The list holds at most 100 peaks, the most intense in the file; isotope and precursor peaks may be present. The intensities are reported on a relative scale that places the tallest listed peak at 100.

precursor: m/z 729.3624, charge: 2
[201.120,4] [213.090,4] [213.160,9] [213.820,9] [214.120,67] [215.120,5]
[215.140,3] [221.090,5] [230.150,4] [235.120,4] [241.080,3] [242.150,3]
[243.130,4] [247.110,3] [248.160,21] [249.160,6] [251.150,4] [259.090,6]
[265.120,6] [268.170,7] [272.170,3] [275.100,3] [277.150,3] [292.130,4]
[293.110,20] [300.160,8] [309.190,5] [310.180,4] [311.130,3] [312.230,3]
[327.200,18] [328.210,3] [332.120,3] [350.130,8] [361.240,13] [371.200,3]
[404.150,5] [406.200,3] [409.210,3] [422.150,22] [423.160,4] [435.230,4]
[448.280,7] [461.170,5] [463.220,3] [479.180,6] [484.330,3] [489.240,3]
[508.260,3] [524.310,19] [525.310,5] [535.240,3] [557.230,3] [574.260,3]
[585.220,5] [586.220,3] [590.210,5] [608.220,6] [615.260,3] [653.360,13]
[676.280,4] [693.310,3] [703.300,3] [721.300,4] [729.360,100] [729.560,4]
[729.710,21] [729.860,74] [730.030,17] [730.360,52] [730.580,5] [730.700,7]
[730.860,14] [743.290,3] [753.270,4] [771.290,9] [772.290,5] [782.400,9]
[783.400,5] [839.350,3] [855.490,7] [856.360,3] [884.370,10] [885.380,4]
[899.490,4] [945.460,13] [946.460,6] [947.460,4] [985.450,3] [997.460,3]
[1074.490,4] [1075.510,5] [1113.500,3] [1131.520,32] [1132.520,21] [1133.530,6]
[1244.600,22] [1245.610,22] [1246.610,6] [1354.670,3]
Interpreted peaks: y2 +TK = 248.160 | y3 +I = 361.240 | y4 +Y = 524.310 | y5 +E = 653.360 | y6 +E = 782.400 | y7 +Y = 945.460 | y8 +E = 1074.490 | y9 +G = 1131.520 | y10 +L = 1244.600 | b2 +NV = 214.120 | b3 +L = 327.200 | y2-H2O = 230.150 | y9-H2O = 1113.500 | b3-H2O = 309.190 | b3-NH3 = 310.180 | precursor^2 = 729.360 | int. EYI = 406.200 | int. LGEY = 463.220 | int. GEYE = 479.180 | int. EEYI = 535.240 | int. YEEY = 585.220 | y4 isotope = 525.310 | int. YEEY isotope = 586.220 | precursor^2 isotope = 729.860 | precursor^2 2nd isotope = 730.360 | precursor^2 3rd isotope = 730.860 | y6 isotope = 783.400 | y7 isotope = 946.460 | y7 2nd isotope = 947.460 | y9 isotope = 1132.520 | y9 2nd isotope = 1133.530 | y10 isotope = 1245.610 | y10 2nd isotope = 1246.610
Possible peptides:
- NVLGEYEEYITK 0.99
Chemical formula: C66H100N14O23 | Calculated mass: 1456.7086 Da | Share of listed intensity explained: 62% | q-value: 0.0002 | Source protein: Ornithine aminotransferase, mitochondrial (Oat, P04182) | Protein's organism: Rattus norvegicus | Cleavage: one end was not made by the enzyme | Order taken from the database: N1-V2, T11-K12

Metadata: The sample material stems from Rattus norvegicus. The study compares the hepatotoxicity of 3-n-butylphthalide and its major metabolites in primary human and rat hepatocytes, and maps covalent protein adducts formed by the reactive metabolite 3-OH-NBP. It also tests whether glutathione or N-acetylcysteine reduces these adducts. The single deposited run appears to be a control sample from rat hepatocytes. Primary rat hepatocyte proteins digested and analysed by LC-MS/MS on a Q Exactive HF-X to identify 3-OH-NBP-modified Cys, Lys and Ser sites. Proteolysis: trypsin. Analysis was carried out on Q Exactive HF-X.